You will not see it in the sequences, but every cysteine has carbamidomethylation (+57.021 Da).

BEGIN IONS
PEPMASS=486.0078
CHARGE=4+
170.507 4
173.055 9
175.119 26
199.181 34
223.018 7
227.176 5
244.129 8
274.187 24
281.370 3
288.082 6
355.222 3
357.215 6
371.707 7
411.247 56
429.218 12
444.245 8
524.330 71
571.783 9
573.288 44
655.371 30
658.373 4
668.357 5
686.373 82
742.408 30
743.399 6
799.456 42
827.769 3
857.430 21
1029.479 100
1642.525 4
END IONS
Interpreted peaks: 175.119 = y1 +R, 274.187 = y2 +V, 411.247 = y3 +H, 524.330 = y4 +L, 655.371 = y5 +M, 742.408 = y6 +S, 371.707 = y6++, 857.430 = y7 +D, 429.218 = y7++, 1029.479 = y9 +GD, 571.783 = y10++ +L, 244.129 = b2 +KD, 444.245 = b4 +TV, 573.288 = b5 +E, 686.373 = b6 +I, 799.456 = b7 +L, 668.357 = b6-H2O, 658.373 = a6, 173.055 = internal GD, 199.181 = internal IL-CO, 227.176 = internal IL, 288.082 = internal GDD
Candidate sequences:
- KDTVEILLGDDSMLHVR, firm, 99%
PTMs: none
Elemental formula: C83H141N23O28S
Precursor mass error: -0.8 ppm
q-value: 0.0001
From protein: DNA polymerase sliding clamp (pcn, A0A060HU81)
Measured neutral mass: 1940.002 Da

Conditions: The analysed material came from Nitrososphaera viennensis EN76. Sample conditions: strain: EN76; material: cells; treatment: copper limitation (TETA chelator); time: 13 days; extract: TRIzol protein extract. Peptides were generated by digestion with trypsin. Acquisition was done on Q Exactive Plus. These are deconvoluted peaks, so an ion of higher charge, the precursor included, can appear at its 1+ m/z.